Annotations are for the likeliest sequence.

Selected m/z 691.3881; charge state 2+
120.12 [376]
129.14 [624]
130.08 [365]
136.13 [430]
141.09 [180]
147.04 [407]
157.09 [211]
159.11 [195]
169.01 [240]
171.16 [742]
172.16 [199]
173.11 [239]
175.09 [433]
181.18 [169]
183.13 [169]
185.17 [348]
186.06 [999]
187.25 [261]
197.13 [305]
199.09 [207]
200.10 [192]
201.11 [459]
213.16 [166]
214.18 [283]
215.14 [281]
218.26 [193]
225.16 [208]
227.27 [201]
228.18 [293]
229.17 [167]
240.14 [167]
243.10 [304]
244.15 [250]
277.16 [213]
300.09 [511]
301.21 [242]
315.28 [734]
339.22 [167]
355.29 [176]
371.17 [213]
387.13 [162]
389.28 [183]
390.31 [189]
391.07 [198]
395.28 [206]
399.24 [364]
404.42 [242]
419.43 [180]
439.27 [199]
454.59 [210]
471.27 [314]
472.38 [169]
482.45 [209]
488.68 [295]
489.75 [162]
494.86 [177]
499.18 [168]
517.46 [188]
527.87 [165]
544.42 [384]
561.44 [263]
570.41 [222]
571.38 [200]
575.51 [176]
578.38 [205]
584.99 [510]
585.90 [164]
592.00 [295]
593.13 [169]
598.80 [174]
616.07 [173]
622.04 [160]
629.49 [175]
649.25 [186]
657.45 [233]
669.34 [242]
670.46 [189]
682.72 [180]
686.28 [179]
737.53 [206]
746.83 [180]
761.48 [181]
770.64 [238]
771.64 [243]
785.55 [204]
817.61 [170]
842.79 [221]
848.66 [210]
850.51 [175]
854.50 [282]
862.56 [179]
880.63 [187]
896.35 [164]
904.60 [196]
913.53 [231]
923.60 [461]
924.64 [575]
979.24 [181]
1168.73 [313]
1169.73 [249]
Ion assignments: 147.04 = y1, 218.26 = y2, 315.28 = y3, 471.27 = y5, 570.41 = y6, 669.34 = y7, 770.64 = y8, 1168.73 = y12, 584.99 = y12 2+, 214.18 = b2, 129.14 = y1-H2O, 197.13 = b2-NH3, 186.06 = a2, 682.72 = parent-H2O 2+, 1169.73 = y12 isotope
Call: NVPSDVTVVGVPAK
Estimated confidence: 99%
Not ruled out: n/a
PTMs: none
Molecular formula: C61H104N16O20
Calculated mass: 1380.7613 Da
Precursor error: +0.3 ppm
Cleavages seen: 8 of 13
Residues whose order the peaks leave open: N1-V2, P3-V6, G10-V11

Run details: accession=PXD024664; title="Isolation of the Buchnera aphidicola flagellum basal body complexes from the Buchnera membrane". organism=Buchnera aphidicola str. APS (Acyrthosiphon pisum). Sample conditions: strain: APS (symbiont of Acyrthosiphon pisum); material: Buchnera cells isolated from pea aphids; host: Acyrthosiphon pisum line LSR1, 4th instar. Proteolysis: trypsin. Measurements were performed with Orbitrap Fusion as the instrument. The fragment scans are low resolution (about ±0.5 m/z).